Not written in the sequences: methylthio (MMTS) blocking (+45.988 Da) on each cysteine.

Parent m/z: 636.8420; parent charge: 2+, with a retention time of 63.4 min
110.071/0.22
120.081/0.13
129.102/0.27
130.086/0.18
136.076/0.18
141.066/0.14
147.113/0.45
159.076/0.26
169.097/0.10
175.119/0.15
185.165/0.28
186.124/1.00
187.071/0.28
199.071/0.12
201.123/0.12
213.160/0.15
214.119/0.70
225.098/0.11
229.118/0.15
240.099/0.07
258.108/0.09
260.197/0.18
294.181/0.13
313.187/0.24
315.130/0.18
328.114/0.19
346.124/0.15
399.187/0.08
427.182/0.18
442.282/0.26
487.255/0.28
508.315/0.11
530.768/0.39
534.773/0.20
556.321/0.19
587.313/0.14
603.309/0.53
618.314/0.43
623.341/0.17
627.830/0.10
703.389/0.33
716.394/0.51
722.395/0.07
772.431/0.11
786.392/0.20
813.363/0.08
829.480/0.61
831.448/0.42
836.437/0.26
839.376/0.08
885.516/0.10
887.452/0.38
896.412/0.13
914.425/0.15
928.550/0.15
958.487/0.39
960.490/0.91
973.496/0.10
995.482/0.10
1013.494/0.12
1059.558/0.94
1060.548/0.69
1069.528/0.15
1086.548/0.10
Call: VLSHNLCTVLK
Reliability: 0.99
Monoisotopic mass: 1271.6730 Da; Mass error: -2.8 ppm; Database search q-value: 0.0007; Observed mass: 1271.669 Da
Matched peaks: 147.113: y1 | 260.197: y2 | 722.395: y6 | 836.437: y7 | 973.496: y8 | 487.255: y8 2+ | 530.768: y9 2+ | 587.313: y10 2+ | 213.160: b2 | 914.425: b8 | 1013.494: b9 | 129.102: y1-H2O | 130.086: y1-NH3 | 896.412: b8-H2O | 995.482: b9-H2O | 185.165: a2 | 110.071: imm. H

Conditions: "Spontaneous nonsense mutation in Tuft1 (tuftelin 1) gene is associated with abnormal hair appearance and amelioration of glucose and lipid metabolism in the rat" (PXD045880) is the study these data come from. In terms of species, the sample is from Rattus norvegicus. Experimental condition: strain: BXH6 recombinant inbred; material: liver; genotype: Tuft1 nonsense mutant. Digested with trypsin. These are HCD spectra acquired on Orbitrap Exploris 480.